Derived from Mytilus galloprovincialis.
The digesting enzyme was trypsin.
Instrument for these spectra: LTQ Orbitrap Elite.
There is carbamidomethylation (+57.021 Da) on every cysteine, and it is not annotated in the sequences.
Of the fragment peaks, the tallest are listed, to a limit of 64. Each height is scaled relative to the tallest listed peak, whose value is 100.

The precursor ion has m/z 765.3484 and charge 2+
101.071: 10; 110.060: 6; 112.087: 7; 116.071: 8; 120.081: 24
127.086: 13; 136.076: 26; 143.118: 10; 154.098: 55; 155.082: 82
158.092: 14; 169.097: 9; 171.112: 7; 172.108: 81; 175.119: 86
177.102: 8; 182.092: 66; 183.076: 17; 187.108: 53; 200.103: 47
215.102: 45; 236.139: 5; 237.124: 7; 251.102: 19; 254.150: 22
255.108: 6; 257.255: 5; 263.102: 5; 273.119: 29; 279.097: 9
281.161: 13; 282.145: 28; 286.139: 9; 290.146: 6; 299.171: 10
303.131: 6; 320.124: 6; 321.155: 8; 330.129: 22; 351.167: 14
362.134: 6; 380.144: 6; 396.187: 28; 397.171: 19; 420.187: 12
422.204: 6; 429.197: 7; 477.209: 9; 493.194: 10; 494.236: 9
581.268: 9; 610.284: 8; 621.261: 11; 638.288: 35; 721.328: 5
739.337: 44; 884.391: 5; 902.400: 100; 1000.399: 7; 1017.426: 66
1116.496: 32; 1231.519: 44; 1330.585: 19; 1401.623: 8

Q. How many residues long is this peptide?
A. 14 residues in total.

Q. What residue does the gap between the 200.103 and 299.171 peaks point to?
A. Gap 99.068: valine (V), residue mass 99.068.

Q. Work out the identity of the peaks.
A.
mz,ion
902.40,y8
175.12,y1
172.11,a2
1017.43,y9
182.09,b2-H2O
187.11,VD-CO internal
200.10,b2
215.10,VD internal
1231.52,y11
739.34,y7
638.29,y6
1116.50,y10
273.12,y2-NH3
282.15,b3-NH3
396.19,b4-H2O
136.08,imm(Y)
120.08,imm(F)
330.13,DVD internal
1330.59,y12
397.17,b4-NH3
251.10,DY-CO internal
183.08,b2-NH3
158.09,y1-NH3
281.16,b3-H2O
420.19,y3-NH3
621.26,y6-NH3
299.17,b3
101.07,a1
143.12,AV-CO internal
493.19,DVDY internal
494.24,y4
477.21,y4-NH3
581.27,y5
279.10,DY internal
286.14,AVD internal
1401.62,y13
610.28,b6-H2O
171.11,AV internal
429.20,VDVD internal
1000.40,y9-NH3
112.09,imm(R-NH3)
303.13,TGSG internal
380.14,DYT internal
362.13,DYT-H2O internal
320.12,GFD internal
290.15,y2
884.39,y8-H2O
721.33,y7-H2O
263.10,FD internal

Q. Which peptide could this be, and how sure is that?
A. QAVDVDYTGSGFDR - 0.99

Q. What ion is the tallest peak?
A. At m/z 902.400 the ion is y8, which denotes the last 8 residues (YTGSGFDR), charge 1+.

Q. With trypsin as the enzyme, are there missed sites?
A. None.

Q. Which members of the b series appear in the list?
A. b2 and b3.

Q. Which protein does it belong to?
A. Uncharacterized protein (MGAL_10B079475, A0A8B6GZT6), residues 138 to 151.